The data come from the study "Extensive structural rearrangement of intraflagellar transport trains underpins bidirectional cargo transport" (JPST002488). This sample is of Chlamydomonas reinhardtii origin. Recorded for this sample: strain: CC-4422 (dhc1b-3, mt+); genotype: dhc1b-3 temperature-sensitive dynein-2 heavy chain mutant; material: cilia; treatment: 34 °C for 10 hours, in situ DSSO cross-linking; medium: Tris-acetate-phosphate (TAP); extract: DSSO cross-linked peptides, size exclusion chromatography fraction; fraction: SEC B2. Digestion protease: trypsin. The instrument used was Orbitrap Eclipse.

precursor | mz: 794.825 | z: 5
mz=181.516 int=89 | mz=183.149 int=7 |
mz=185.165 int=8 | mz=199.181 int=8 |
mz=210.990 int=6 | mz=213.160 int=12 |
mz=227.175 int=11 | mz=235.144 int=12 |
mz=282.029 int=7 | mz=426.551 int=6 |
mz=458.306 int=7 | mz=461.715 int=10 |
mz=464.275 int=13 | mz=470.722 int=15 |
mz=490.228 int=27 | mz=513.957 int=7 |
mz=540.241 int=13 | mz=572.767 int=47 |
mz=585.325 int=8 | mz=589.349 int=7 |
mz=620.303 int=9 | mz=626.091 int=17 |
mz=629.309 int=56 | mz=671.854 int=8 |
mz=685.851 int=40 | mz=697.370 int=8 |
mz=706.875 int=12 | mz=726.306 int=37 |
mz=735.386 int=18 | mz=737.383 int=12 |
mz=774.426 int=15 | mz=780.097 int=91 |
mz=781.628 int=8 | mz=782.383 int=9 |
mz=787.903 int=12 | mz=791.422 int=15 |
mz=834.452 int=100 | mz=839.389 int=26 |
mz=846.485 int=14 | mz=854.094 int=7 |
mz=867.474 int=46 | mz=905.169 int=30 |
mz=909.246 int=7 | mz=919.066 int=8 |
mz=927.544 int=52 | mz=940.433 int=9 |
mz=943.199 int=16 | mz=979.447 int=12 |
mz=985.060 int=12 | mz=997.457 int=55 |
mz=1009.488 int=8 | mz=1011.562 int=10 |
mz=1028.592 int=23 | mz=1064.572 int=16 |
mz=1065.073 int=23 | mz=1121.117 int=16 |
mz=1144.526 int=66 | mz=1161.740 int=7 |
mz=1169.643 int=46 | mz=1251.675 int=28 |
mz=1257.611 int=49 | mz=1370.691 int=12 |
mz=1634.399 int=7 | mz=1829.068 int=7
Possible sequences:
1. HSSVEGEITGFLLVYPLC[Carbamidomethyl]YIHVIEGKTPQLMAVLR (0.99)
Modifications: carbamidomethylation on C18
Bond coverage: 17 of 34
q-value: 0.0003
Protein match: Inner-arm dynein f/I1 light chain (MOT7, A0A2K3E783)
Protein positions: 64-98
Organism: Chlamydomonas reinhardtii
Precursor neutral mass: 3969.089 Da
Peak labels: LV-28 internal = 185.165, LL-28 internal = 199.181, LV internal = 213.160, LL internal = 227.175, y4 = 458.306, b9-18^2 = 461.715, y8^2 = 464.275, b9^2 = 470.722, b10-18^2 = 490.228, b5 = 540.241, b11^2 = 572.767, y5 = 589.349, b12-18^2 = 620.303, b12^2 = 629.309, b13^2 = 685.851, b7 = 726.306, b14^2 = 735.386, y20^3 = 780.097, p-17^5 = 791.422, y21^3 = 834.452, b8 = 839.389, y15^2 = 846.485, y22^3 = 867.474, y23^3 = 905.169, y8 = 927.544, b9 = 940.433, b10-18 = 979.447, b10 = 997.457, y9-17 = 1011.562, y9 = 1028.592, y18^2 = 1064.572, y18^2 M+1 = 1065.073, y19^2 = 1121.117, b11 = 1144.526, y20^2 = 1169.643, b12 = 1257.611, b13 = 1370.691